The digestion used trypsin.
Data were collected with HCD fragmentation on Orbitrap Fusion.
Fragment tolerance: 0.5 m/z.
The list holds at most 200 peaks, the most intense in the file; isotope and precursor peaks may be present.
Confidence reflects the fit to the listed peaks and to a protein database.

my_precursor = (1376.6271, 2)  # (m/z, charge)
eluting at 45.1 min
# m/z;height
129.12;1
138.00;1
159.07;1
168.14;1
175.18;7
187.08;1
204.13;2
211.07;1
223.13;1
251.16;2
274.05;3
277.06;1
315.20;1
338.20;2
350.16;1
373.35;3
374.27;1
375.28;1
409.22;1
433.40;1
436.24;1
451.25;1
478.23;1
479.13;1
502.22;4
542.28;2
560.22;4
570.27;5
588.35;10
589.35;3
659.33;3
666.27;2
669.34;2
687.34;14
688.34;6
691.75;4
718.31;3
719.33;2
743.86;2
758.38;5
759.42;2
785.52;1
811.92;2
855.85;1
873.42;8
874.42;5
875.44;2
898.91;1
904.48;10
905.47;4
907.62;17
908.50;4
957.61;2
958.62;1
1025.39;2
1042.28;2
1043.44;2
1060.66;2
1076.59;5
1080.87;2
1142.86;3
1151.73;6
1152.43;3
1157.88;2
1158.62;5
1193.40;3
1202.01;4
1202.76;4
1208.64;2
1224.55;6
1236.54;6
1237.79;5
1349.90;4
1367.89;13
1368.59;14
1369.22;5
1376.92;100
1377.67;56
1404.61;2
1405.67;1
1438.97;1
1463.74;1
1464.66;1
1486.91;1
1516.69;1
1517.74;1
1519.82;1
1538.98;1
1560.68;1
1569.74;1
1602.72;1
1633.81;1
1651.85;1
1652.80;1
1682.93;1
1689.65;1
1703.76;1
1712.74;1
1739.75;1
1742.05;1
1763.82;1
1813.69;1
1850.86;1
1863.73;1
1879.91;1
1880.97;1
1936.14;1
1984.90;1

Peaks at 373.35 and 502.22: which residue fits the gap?
Gap: 128.87 | Match: glutamate (E) | Residue mass: 129.04

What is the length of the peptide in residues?
26 residues in total.

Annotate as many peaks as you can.
y1 at 175.18, y2 at 274.05, y3 at 373.35, y4 at 502.22, y6 at 718.31, y8 at 904.48, y10 at 1076.59, y12 at 1236.54, y14 at 1463.74, y22++ at 1151.73, y23++ at 1202.01, b2 at 251.16, b3 at 350.16, b4 at 451.25, b5 at 588.35, b6 at 687.34, b7 at 758.38, b8 at 873.42, b14 at 1516.69, y15-NH3 at 1560.68, b4-H2O at 433.40, b5-H2O at 570.27, b6-H2O at 669.34, b11-NH3 at 1158.62, a2 at 223.13, a5 at 560.22, a6 at 659.33, precursor-H2O++ at 1367.89, precursor-NH3++ at 1368.59, y3 13C at 374.27, b5 13C at 589.35, b6 13C at 688.34, y6 13C at 719.33, b7 13C at 759.42, b8 13C at 874.42, y8 13C at 905.47, b14 13C at 1517.74

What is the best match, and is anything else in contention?
SYVTHVADSTNNNLGCGDSVSEEVVR
Match confidence: near certain
Competing matches: none found

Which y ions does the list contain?
y1, y2, y3, y4, y6, y8, y10, y12, y14, y22 and y23.

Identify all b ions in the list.
b2, b3, b4, b5, b6, b7, b8 and b14.